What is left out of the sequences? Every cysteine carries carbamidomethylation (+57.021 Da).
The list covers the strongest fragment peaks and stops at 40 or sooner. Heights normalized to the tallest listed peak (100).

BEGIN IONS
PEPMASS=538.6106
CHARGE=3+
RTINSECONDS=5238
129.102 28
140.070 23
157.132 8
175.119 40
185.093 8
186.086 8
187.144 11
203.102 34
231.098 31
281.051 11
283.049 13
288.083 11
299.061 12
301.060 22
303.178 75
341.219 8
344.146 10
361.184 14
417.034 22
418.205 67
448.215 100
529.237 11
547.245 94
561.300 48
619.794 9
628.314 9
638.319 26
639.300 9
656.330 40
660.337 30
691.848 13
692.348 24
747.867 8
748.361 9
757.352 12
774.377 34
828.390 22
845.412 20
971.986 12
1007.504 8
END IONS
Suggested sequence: QLVEDAIANLEN[+0.9840]GAR - near certain
Monoisotopic mass: 1612.8057 Da
Share of listed intensity explained: 51%
Bond coverage: 9 of 14
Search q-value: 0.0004
Species: Bacillus subtilis
Labelled peaks:
* 175.12 = y1 +R
* 303.18 = y3 +GA
* 418.21 = y4 +N[+0.9840]
* 547.25 = y5 +E
* 660.34 = y6 +L
* 774.38 = y7 +N
* 845.41 = y8 +A
* 341.22 = b3 +QLV
* 656.33 = b6 +EDA
* 529.24 = y5-H2O
* 757.35 = y7-NH3
* 828.39 = y8-NH3
* 638.32 = b6-H2O
* 639.30 = b6-NH3
* 186.09 = int AN
* 344.15 = int VED

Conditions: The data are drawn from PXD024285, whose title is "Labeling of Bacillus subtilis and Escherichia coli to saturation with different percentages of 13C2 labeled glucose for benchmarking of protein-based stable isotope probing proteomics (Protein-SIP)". The study covers Escherichia coli and Bacillus subtilis subsp. subtilis 6051-HGW. The sample: strain: ATCC 6051; material: cells; medium: Bacillus minimal medium with glucose; treatment: glucose-2-13C labeling; dose: 0% 13C2 glucose (natural abundance). Cleaved with trypsin. Instrument = Q Exactive Plus; fragmentation = HCD.